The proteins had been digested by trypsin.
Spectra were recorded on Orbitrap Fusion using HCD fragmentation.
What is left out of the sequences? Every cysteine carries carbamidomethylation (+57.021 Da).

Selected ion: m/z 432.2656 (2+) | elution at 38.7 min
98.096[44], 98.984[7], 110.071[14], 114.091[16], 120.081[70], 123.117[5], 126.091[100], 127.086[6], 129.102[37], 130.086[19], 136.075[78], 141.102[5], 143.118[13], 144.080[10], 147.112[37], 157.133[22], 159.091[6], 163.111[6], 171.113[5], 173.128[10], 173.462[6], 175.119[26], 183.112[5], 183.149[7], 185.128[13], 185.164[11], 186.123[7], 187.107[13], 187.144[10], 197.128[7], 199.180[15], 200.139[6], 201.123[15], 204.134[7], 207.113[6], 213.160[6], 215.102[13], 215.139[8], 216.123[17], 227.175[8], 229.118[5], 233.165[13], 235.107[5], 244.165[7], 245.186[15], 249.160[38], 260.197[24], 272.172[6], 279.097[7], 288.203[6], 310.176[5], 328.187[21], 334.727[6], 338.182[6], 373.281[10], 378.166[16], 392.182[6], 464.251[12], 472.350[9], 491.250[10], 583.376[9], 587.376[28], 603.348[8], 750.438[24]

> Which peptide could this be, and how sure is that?
LYDVLIK, fairly confident, 95%

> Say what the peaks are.
y1-H2O+ at 129.102 | y1-NH3+ at 130.086 | immonium Y at 136.075 | y1+ at 147.112 | a2+ at 249.160 | y2+ at 260.197 | DVL internal at 328.187 | y3+ at 373.281 | YDV internal at 378.166 | b3+ at 392.182 | y4+ at 472.350 | b4+ at 491.250 | y5+ at 587.376 | y6+ at 750.438

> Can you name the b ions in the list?
b3 and b4.

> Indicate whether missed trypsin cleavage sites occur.
Missed cleavages: none.